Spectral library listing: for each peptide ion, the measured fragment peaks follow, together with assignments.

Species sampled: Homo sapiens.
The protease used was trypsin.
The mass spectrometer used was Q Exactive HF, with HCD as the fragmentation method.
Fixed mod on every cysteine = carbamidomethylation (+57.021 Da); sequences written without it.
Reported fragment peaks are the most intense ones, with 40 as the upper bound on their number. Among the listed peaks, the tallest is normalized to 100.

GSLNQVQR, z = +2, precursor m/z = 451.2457
69.05	3	?
70.07	7	?
72.08	8	immonium V
74.06	5	?
84.04	4	immonium Q-NH3
84.08	6	?
86.10	100	immonium L/I
87.06	3	immonium N
99.06	4	?
101.07	5	immonium Q
102.06	3	?
117.07	5	a2
129.10	20	?
145.06	7	b2
147.11	3	?
173.09	3	?
173.13	9	internal SL-CO
175.12	21	y1
185.16	10	?
201.12	3	internal SL
211.11	3	?
212.14	5	?
213.16	4	?
228.13	6	internal LN
240.13	13	b3-H2O
243.11	4	internal NQ
286.15	3	y2-NH3
303.18	16	y2
351.20	3	?
372.19	3	b4
402.25	19	y3
513.28	5	y4-NH3
530.30	21	y4
573.30	10	?
603.27	3	?
627.32	10	y5-NH3
644.35	43	y5
655.32	3	?
690.30	8	?
757.43	8	y6
P(correct): 0.99